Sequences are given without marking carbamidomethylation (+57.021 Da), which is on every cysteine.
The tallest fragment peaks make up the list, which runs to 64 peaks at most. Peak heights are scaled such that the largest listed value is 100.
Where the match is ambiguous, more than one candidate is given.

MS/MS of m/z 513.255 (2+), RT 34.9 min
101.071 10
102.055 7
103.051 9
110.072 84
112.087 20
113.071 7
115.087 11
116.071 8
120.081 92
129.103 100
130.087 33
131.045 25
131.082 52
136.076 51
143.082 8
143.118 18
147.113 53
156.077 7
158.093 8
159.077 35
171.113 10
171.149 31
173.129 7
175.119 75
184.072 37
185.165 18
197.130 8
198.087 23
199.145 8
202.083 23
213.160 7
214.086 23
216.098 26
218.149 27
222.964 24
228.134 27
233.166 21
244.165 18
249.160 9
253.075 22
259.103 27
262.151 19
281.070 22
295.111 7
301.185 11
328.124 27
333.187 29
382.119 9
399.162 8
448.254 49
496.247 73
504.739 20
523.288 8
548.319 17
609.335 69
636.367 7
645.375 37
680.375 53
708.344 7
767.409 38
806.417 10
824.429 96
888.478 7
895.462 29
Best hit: (carb)-SAGSALYASR
Estimated probability: 99%
Molecular formula: C42H68N14O16
Calculated monoisotopic mass: 1024.4938 Da
Intensity explained: 50%
Protein's organism: Homo sapiens
Order taken from the database: none
Labelled peaks: 175.119 [y1]; 262.151 [y2]; 333.187 [y3]; 496.247 [y4]; 609.335 [y5]; 680.375 [y6]; 767.409 [y7]; 824.429 [y8]; 895.462 [y9]; 131.045 [b1]; 202.083 [b2]; 259.103 [b3]; 158.093 [y1-NH3]; 806.417 [y8-H2O]; 184.072 [b2-H2O]; 328.124 [b4-H2O]; 399.162 [b5-H2O]; 103.051 [a1]; 504.739 [precursor-NH3^2]; 131.082 [internal-SA-CO]; 159.077 [internal-SA]; 198.087 [internal-AGS-H2O]; 216.098 [internal-AGS]; 112.087 [immonium R-NH3]; 136.076 [immonium Y]

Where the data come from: The analysed material came from Homo sapiens. Sample details: material: liver tissue; method: LC-MS/MS, Q Exactive HF. Digestion was done with trypsin. MS/MS fragmentation: HCD.